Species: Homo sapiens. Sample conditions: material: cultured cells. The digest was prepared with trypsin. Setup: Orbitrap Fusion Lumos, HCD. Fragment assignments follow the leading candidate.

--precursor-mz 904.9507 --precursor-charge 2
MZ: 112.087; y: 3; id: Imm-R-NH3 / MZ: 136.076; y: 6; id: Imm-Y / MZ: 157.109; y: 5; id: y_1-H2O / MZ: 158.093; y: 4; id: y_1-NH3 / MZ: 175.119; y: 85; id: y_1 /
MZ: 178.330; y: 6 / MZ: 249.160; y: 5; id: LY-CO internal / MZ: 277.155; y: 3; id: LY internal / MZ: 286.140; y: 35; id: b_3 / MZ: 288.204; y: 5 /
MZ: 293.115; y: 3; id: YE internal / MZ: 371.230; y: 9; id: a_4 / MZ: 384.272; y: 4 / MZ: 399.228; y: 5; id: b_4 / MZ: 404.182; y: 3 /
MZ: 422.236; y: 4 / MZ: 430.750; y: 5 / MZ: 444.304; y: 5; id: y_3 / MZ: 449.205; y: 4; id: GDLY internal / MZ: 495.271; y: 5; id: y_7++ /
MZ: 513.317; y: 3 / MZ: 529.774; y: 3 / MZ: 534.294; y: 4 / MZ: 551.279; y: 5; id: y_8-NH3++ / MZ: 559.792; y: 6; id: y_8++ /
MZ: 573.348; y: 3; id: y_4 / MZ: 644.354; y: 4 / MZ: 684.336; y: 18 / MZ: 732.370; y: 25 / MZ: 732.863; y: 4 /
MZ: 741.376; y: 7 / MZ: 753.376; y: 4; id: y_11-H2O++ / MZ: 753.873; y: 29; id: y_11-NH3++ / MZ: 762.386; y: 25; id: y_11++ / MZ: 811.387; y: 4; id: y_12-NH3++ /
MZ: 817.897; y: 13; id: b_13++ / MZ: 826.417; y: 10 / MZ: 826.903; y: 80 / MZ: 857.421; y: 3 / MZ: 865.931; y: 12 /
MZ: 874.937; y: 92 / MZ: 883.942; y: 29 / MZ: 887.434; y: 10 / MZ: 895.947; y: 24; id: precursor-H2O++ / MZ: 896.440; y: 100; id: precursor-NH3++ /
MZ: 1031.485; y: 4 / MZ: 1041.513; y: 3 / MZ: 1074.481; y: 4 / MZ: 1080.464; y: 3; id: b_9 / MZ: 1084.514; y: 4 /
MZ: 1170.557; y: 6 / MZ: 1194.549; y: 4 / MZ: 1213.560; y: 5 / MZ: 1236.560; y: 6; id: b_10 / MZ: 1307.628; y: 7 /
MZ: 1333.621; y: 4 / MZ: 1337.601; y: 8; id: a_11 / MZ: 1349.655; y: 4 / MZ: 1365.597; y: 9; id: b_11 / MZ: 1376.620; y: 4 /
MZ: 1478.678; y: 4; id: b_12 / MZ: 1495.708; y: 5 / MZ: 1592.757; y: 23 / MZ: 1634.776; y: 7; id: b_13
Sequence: LGDLYEEEMRELRR (prob. 0.99)
Modifications: none | Calculated monoisotopic mass: 1807.8887 Da | Precursor mass error: -1.0 ppm | Explained intensity: 51% | Backbone bonds with an ion: 9 of 13 | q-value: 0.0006 | From protein: Vimentin (VIM, P08670) | Organism: Homo sapiens | Precursor neutral mass: 1807.887 Da | Order not fixed by the main ion series: L1-D3, Y5-E6, E8-M9